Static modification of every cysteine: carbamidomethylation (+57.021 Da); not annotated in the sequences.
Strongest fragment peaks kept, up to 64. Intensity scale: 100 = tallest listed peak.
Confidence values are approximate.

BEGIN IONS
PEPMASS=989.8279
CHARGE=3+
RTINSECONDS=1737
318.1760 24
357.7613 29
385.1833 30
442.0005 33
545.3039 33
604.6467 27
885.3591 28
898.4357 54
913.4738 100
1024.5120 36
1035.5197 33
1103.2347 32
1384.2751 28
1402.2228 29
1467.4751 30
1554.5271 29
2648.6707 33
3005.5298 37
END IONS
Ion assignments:
318.18,y3
385.18,QQQ internal
545.30,y6
898.44,b8
913.47,y10
1024.51,y11-NH3
1035.52,y20^2
First choice: VGQQQQQTPPPPQQQQQQPAAEGAVNGK
Confidence: 60%
Observed mass: 2966.462 Da

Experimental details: Sample from Sparus aurata. Sample conditions: material: skin mucus; treatment: hypoxia. Protein digestion was performed with trypsin. The mass spectrometer was Q Exactive.